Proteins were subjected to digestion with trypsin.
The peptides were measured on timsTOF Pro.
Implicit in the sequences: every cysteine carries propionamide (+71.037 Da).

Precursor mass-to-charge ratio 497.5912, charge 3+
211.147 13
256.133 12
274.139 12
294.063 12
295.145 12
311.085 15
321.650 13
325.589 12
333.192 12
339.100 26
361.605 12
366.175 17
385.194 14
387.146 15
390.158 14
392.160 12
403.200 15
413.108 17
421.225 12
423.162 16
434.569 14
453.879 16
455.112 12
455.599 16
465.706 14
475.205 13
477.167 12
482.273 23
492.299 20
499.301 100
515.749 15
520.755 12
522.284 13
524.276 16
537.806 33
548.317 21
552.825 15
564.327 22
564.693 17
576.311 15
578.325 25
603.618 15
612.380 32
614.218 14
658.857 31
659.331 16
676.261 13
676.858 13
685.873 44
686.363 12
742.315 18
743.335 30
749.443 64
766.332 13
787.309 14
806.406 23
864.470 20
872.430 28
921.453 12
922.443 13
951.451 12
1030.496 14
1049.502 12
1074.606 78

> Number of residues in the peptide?
13 amino acid residues.

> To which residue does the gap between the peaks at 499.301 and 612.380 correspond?
Delta = 113.079; match: leucine or isoleucine (L/I) (residue mass 113.084).

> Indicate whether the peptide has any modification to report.
No.

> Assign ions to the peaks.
[(366.175, "int. LDH"), (482.273, "y4-NH3+"), (499.301, "y4+"), (537.806, "y9++"), (576.311, "int. PLDHL"), (612.380, "y5+"), (658.857, "y12++"), (742.315, "b7+"), (749.443, "y6+"), (864.470, "y7+"), (1074.606, "y9+")]

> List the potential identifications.
CGNAPLDHLPLNR
Assignment confidence: 99%

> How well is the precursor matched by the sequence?
That is an error of +3.9 ppm, since the calculated m/z is 497.5893.

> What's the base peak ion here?
Peak at m/z 499.301, assigned y4+: the last 4 residues (PLNR), charge 1+.

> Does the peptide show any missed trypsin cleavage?
There are none.